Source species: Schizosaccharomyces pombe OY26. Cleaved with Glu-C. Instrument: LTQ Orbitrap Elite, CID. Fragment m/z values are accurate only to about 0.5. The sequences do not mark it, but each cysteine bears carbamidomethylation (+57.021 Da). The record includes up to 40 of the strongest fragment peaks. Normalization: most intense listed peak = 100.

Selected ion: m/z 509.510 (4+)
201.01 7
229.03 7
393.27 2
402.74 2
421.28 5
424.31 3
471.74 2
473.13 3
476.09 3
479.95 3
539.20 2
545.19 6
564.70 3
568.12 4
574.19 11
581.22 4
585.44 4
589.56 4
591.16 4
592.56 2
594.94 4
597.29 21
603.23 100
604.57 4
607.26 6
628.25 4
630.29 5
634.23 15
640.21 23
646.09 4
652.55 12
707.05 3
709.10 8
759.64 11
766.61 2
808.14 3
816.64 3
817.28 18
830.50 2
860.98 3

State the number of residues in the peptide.
18 residues in total.

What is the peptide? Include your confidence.
VESSDTIDNVKSKIQDKE [secure, 99%]

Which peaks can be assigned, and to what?
229.03 (b2) | 574.19 (y15^3+) | 603.23 (y16^3+) | 640.21 (y17-H2O^3+) | 652.55 (y11^2+) | 709.10 (y12^2+) | 759.64 (y13^2+) | 817.28 (y14^2+)

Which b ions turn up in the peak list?
b2.